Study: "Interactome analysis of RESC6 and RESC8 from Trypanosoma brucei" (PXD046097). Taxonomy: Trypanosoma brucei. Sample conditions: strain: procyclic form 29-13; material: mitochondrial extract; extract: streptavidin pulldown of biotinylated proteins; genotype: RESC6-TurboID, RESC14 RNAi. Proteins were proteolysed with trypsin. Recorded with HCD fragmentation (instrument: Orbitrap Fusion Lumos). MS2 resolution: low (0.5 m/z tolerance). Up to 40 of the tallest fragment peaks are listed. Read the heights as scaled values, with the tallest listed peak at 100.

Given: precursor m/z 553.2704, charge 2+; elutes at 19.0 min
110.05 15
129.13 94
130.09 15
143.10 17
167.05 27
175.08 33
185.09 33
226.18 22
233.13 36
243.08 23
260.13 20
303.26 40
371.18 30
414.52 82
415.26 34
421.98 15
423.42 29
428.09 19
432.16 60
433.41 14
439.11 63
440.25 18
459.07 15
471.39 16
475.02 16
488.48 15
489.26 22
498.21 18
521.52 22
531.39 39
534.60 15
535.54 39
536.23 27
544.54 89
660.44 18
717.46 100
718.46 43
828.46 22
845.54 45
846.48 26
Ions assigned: 717.46 -> y6, 544.54 -> prec-H2O 2+, 432.16 -> y3, 845.54 -> y7, 718.46 -> y6 isotope, 303.26 -> y2, 531.39 -> y4, 233.13 -> a2, 175.08 -> y1, 371.18 -> b3-H2O, 423.42 -> y7 2+, 846.48 -> y7 isotope, 243.08 -> b2-H2O, 828.46 -> y7-NH3, 660.44 -> y5
ID: EMQGEVEKR (high)
Formula: C44H76N14O17S
Error: +2.6 ppm
Explained intensity: 48%
Protein: Uncharacterized protein (30M24.350, Q586Q0)
Organism: Trypanosoma brucei